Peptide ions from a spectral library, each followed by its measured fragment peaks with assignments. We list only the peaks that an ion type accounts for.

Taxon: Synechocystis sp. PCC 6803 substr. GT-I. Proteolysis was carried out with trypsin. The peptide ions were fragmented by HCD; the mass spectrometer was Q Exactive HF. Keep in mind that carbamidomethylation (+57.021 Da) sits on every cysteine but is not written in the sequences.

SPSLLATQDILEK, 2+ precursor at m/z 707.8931
917.4950 → 100 "y8", 1030.5779 → 75 "y9",
846.4577 → 49 "y7", 185.0923 → 42 "b2",
254.1136 → 40 "b3-H2O", 367.1980 → 40 "b4-H2O",
157.0971 → 38 "a2", 272.1242 → 35 "b3",
1230.6917 → 32 "y11", 385.2080 → 27 "b4",
357.2137 → 19 "a4", 502.3246 → 16 "y4",
389.2399 → 15 "y3", 1143.6638 → 15 "y10",
498.2919 → 14 "b5", 147.1128 → 13 "y1",
298.1774 → 12 "int. PSL", 470.2976 → 11 "a5",
745.4101 → 10 "y6", 201.1241 → 7 "int. SL",
227.1754 → 6 "int. LL", 258.1449 → 6 "y2-H2O",
276.1555 → 6 "y2", 130.0865 → 6 "y1-NH3",
899.4897 → 5 "y8-H2O", 480.2833 → 5 "b5-H2O",
280.1656 → 5 "int. PSL-H2O", 416.1787 → 5 "int. ATQD",
569.3320 → 5 "b6", 664.3807 → 4 "y12++",
551.3187 → 4 "b6-H2O", 129.1019 → 4 "y1-H2O",
199.1809 → 4 "int. LL-CO", 342.2033 → 4 "int. DIL",
617.3518 → 4 "y5", 173.1286 → 4 "int. SL-CO",
167.0817 → 3 "b2-H2O", 356.2168 → 3 "int. ILE",
243.1329 → 3 "int. LE"
Reliability: firm, 99%

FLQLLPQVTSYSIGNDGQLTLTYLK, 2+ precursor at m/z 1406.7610
2198.1372 → 100 "y20", 389.2182 → 66 "b3",
502.3026 → 57 "b4", 1322.6960 → 35 "y12",
1873.9570 → 25 "y17", 1522.8141 → 24 "y14",
1036.6031 → 22 "y9", 615.3864 → 20 "b5",
1099.5709 → 19 "y20++", 355.2346 → 18 "int. LQL",
1772.9097 → 16 "y16", 242.1501 → 16 "int. LQ",
587.3915 → 15 "a5", 261.1598 → 15 "b2",
2181.1177 → 13 "y20-NH3", 226.1185 → 13 "int. PQ",
325.1870 → 12 "int. PQV", 1685.8760 → 11 "y15",
1435.7794 → 11 "y13", 474.3077 → 10 "a4",
738.4384 → 10 "y6", 524.3067 → 9 "y4",
2180.1296 → 8 "y20-H2O", 233.1650 → 8 "a2",
485.2753 → 8 "b4-NH3", 1091.0627 → 7 "y20-NH3++",
426.2349 → 7 "int. PQVT", 1973.0225 → 7 "y18",
851.5245 → 6 "y7", 1265.6793 → 6 "y11",
339.2022 → 6 "int. LPQ", 1151.6283 → 5 "y10",
227.1754 → 5 "int. LL", 423.2598 → 5 "y3",
637.3903 → 5 "y5", 468.3179 → 4 "int. LQLL",
1305.6589 → 4 "y12-NH3", 939.5649 → 4 "b8"
Reliability: firm, 99%

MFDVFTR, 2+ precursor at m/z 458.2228
104.0532 → 100 "M immonium", 251.1214 → 100 "a2",
637.3306 → 80 "y5", 522.3038 → 45 "y4",
120.0810 → 25 "F immonium", 784.3994 → 24 "y6",
423.2350 → 22 "y3", 175.1192 → 16 "y1",
394.1433 → 11 "b3", 279.1165 → 10 "b2",
259.1403 → 7 "y2-NH3", 72.0815 → 7 "V immonium",
406.2084 → 7 "y3-NH3", 263.1032 → 6 "int. FD",
276.1670 → 5 "y2", 74.0607 → 4 "T immonium",
362.1706 → 4 "int. FDV", 187.1079 → 3 "int. DV-CO",
249.1242 → 3 "int. FT", 215.1029 → 3 "int. DV",
235.1077 → 2 "int. FD-CO", 620.3050 → 2 "y5-NH3",
619.3212 → 2 "y5-H2O"
Reliability: firm, 99%

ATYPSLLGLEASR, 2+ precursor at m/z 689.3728
136.0758 → 100 "Y immonium", 1042.5898 → 82 "y10",
632.3364 → 54 "y6", 745.4204 → 37 "y7",
521.7986 → 35 "y10++", 945.5366 → 25 "y9",
318.1449 → 18 "b3-H2O", 858.5043 → 16 "y8",
298.1762 → 14 "int. PSL", 603.3301 → 13 "y11++",
185.0922 → 11 "int. PS", 462.2308 → 9 "y4",
280.1657 → 9 "int. PSL-H2O", 333.1880 → 7 "y3",
411.2602 → 6 "int. PSLL", 575.3156 → 6 "y5",
157.0973 → 6 "int. PS-CO", 173.0924 → 6 "b2",
155.0815 → 5 "b2-H2O", 1205.6511 → 5 "y11",
167.0817 → 5 "int. PS-H2O", 145.0972 → 4 "a2",
233.1288 → 4 "int. YP-CO", 175.1191 → 4 "y1",
261.1234 → 3 "int. YP", 1024.5782 → 3 "y10-H2O",
615.3113 → 3 "b6-H2O", 348.1557 → 2 "int. YPS",
512.7940 → 2 "y10-H2O++", 262.1512 → 2 "y2",
330.1454 → 2 "int. YPS-H2O", 461.2401 → 2 "int. YPSL",
581.3665 → 1 "int. PSLLGL", 728.3969 → 1 "b7-H2O",
927.5257 → 1 "y9-H2O", 468.2811 → 1 "int. PSLLG",
594.3254 → 1 "y11-H2O++"
Reliability: firm, 99%

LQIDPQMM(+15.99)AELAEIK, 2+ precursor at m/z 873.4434
242.1501 → 100 "b2", 1276.6292 → 43 "y11",
638.8181 → 38 "y11++", 1212.6304 → 27 "y11-CH4SO",
225.1236 → 18 "b2-NH3", 1391.6564 → 16 "y12",
1504.7435 → 12 "y13", 260.1972 → 10 "y2",
470.2605 → 10 "b4", 1051.5168 → 9 "y9",
1327.6548 → 9 "y12-CH4SO", 355.2346 → 8 "b3",
147.1128 → 8 "y1", 920.4764 → 8 "y8",
214.1550 → 7 "a2", 1440.7446 → 7 "y13-CH4SO",
460.2772 → 6 "y4", 371.2300 → 6 "y3-H2O",
357.1783 → 6 "int. QID", 773.4400 → 5 "y7",
314.1714 → 5 "int. AEL", 704.2728 → 5 "int. PQMM(+15.99)AE",
702.4073 → 4 "y6", 573.3591 → 4 "y5",
129.1024 → 4 "y1-H2O", 130.0865 → 4 "y1-NH3",
389.2401 → 4 "y3"
Reliability: good, 95%